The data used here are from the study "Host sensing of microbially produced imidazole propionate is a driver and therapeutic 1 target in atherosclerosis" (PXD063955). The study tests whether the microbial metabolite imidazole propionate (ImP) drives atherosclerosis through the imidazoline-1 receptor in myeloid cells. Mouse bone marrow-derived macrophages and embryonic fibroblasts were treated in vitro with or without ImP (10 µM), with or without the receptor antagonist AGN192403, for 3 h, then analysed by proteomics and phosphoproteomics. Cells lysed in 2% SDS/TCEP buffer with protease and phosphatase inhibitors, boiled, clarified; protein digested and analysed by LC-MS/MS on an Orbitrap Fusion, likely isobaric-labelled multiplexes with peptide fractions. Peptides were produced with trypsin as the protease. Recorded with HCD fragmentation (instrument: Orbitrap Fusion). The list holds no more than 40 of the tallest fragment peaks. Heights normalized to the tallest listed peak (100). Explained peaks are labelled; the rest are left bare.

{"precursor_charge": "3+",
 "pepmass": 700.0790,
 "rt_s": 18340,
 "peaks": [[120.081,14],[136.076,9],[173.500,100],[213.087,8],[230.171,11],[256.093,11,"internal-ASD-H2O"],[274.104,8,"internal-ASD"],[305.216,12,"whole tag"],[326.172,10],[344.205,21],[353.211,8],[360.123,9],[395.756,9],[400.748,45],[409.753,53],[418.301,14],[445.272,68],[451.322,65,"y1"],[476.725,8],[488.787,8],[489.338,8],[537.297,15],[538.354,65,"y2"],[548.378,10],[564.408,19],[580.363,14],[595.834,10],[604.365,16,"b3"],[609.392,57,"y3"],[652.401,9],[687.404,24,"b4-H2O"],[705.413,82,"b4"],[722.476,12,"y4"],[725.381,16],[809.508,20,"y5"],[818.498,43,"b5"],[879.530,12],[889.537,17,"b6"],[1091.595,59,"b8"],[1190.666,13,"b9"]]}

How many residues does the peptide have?
Residue count: 15.

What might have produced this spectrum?
[TMTpro]-GLETIASDVVSLASK[TMTpro] (98%)